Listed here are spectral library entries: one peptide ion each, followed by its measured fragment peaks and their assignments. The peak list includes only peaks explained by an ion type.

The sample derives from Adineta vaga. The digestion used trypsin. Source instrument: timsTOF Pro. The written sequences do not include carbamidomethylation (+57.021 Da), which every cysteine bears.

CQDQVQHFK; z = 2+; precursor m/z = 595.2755
294.182	57	y2+
343.162	10	internal-DQV
385.205	18	y6-NH3++
393.712	8	y6++
404.125	20	b3+
431.242	19	y3+
439.686	8	b7-H2O++
448.687	8	b7++
506.749	9	y8-NH3++
515.158	14	b4-NH3+
522.223	15	b8++
532.185	25	b4+
542.268	25	y4-NH3+
586.277	51	precursor-H2O++
586.773	58	precursor-H2O++ isotope
631.252	9	b5+
658.372	28	y5+
786.433	35	y6+
901.454	100	y7+
Assignment confidence: 0.99

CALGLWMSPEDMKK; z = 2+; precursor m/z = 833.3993
232.076	55	b2+
275.207	8	y2+
317.162	9	a3+
345.161	44	b3+
402.182	83	b4+
406.249	21	y3+
487.269	87	a5+
515.267	55	b5+
521.278	24	y4+
601.267	14	internal-PEDMK
632.810	30	y10++
650.320	8	y5+
661.323	8	y11++
673.351	27	a6+
701.342	44	b6+
717.865	27	y12++
729.357	7	y6-H2O+
747.374	49	y6+
753.385	17	y13++
824.395	12	precursor-H2O++
824.896	19	precursor-H2O++ isotope
919.413	21	b8+
965.446	85	y8+
1151.522	100	y9+
1264.612	17	y10+
1321.632	36	y11+
1322.634	37	y11+ isotope
Assignment confidence: 0.99

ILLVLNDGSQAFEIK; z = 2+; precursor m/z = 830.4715
199.178	8	a2+
227.177	44	b2+
260.197	7	y2+
326.243	13	internal-LLV
340.262	97	b3+
371.227	10	y3-H2O+
389.237	22	y3+
411.333	46	a4+
439.328	66	b4+
440.287	8	internal-LVLN
524.419	10	a5+
536.310	28	y4+
552.414	28	b5+
607.342	24	y5+
611.310	27	y11++
660.841	12	y12++
708.389	5	y13-H2O++
717.387	21	y13++
718.377	5	y6-NH3+
735.405	18	y6+
763.483	5	b7-H2O+
765.415	8	y14-NH3++
781.479	19	b7+
821.471	11	precursor-H2O++
821.974	21	precursor-H2O++ isotope
822.441	28	y7+
879.454	77	y8+
994.481	41	y9+
995.485	51	y9+ isotope
1108.524	100	y10+
1221.610	96	y11+
1320.675	24	y12+
1321.676	39	y12+ isotope
1433.761	7	y13+
1434.762	11	y13+ isotope
Assignment confidence: 0.99

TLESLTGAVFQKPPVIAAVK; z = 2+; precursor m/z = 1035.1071
294.180	2	internal-PPV
317.220	5	y3+
329.182	3	internal-TGAV
343.199	3	internal-LTGA
344.182	7	b3+
388.257	16	y4+
407.265	5	internal-PPVI
413.205	8	b4-H2O+
431.214	12	b4+
478.303	3	internal-PPVIA
501.342	11	y5+
516.303	9	a5+
526.290	12	b5-H2O+
544.298	10	b5+
549.345	7	internal-PPVIAA
617.351	3	a6+
627.336	12	b6-H2O+
645.349	15	b6+
684.356	11	b7-H2O+
684.426	5	y13++
697.461	7	y7+
702.372	7	b7+
712.939	11	y14++
745.414	8	a8+
755.396	22	b8-H2O+
763.458	16	y15++
773.404	30	b8+
784.941	3	b15++
794.514	100	y8+
820.005	5	y16++
844.478	5	a9+
854.461	20	b9-H2O+
863.522	13	y17++
872.471	30	b9+
877.001	5	b17++
912.519	10	b18++
919.529	3	y18-NH3++
922.610	28	y9+
928.041	9	y18++
928.540	13	y18++ isotope
962.057	4	b19++
962.551	6	b19++ isotope
1001.530	6	b10-H2O+
1019.541	14	b10+
1026.104	10	precursor-H2O++
1026.598	15	precursor-NH3++
1050.663	14	y10+
1129.590	3	b11-H2O+
1147.603	7	b11+
1197.738	24	y11+
1275.700	7	b12+
1296.809	10	y12+
1367.848	3	y13+
1424.866	8	y14+
1525.913	6	y15+
Assignment confidence: 0.99

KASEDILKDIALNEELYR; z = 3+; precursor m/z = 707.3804
321.157	4	y2-NH3+
338.183	12	y2+
428.252	8	internal-KDIA
451.266	9	y3+
491.769	4	b9-H2O++
492.261	16	b9-NH3++
500.770	38	b9++
531.242	23	b5+
548.795	7	b10-NH3++
557.314	33	b10++
580.311	28	y4+
592.831	12	b11++
616.330	14	a6+
627.305	7	b6-NH3+
644.328	33	b6+
649.374	16	b12++
682.370	23	y11++
701.378	5	precursor-H2O+++
701.708	25	precursor-NH3+++
702.041	61	precursor-NH3+++ isotope
709.352	51	y5+
729.417	6	a7+
738.917	4	y12++
739.408	6	b7-H2O+
740.376	7	b7-NH3+
757.409	54	b7+
762.399	8	b14-NH3++
805.379	9	y6-H2O+
806.368	6	y6-NH3+
823.395	100	y6+
835.432	5	b15++
885.496	8	b8+
936.479	72	y7+
952.497	4	y16-NH3++
961.003	19	y16++
961.499	28	y16++ isotope
982.524	7	b9-H2O+
996.516	26	y17++
1000.533	20	b9+
1007.513	59	y8+
1120.596	21	y9+
1235.627	16	y10+
1363.719	6	y11+
Assignment confidence: 0.99

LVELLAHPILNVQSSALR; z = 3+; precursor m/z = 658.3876
342.200	54	b3+
435.275	20	internal-LLAH
455.290	14	b4+
515.293	36	y5-H2O+
533.299	39	y5+
568.376	14	b5+
643.344	21	y6-H2O+
661.361	71	y6+
665.397	13	internal-PILNVQ
667.882	31	y12++
703.407	26	y13++
759.948	32	y14++
816.486	20	y15++
816.991	38	y15++ isotope
872.000	62	y16-H2O++
881.007	100	y16++
930.540	11	y17++
987.551	11	y9+
1180.686	17	y11-NH3+
1197.701	11	y11+
1198.708	16	y11+ isotope
Assignment confidence: 0.99